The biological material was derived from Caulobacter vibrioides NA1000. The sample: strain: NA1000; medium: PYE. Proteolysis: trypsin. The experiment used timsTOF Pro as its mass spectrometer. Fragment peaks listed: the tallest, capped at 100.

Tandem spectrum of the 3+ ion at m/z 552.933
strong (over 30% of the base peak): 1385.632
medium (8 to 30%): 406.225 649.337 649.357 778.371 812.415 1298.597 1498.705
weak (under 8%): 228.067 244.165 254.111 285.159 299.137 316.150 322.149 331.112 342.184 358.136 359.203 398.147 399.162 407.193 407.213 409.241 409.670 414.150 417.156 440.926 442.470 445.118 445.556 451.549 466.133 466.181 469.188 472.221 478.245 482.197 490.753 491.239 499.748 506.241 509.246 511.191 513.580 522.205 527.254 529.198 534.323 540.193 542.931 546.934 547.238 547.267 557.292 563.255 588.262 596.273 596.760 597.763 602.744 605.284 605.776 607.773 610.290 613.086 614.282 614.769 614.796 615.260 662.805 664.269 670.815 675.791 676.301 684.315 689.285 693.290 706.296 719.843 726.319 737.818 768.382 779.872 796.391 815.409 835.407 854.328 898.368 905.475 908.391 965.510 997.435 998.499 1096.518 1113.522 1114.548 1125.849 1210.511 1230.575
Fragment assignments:
406.225 y4
534.323 y5
649.357 y6
812.415 y7
998.499 y8
499.748 y8^2+
1113.522 y9
614.282 y10^2+
1298.597 y11
1385.632 y12
1498.705 y13
778.371 y14^2+
490.753 y8-H2O^2+
491.239 y8-NH3^2+
605.284 y10-H2O^2+
605.776 y10-NH3^2+
684.315 y12-H2O^2+
527.254 b6-NH3
244.165 a3
546.934 p-H2O^3+
547.267 p-NH3^3+
407.193 internal-YDK
Peptide: TGISANDWYDKTTGK, probability 99%
Molecular formula: C72H109N19O26; Monoisotopic mass: 1655.7791 Da; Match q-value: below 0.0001; Residues whose order the peaks leave open: T12-K15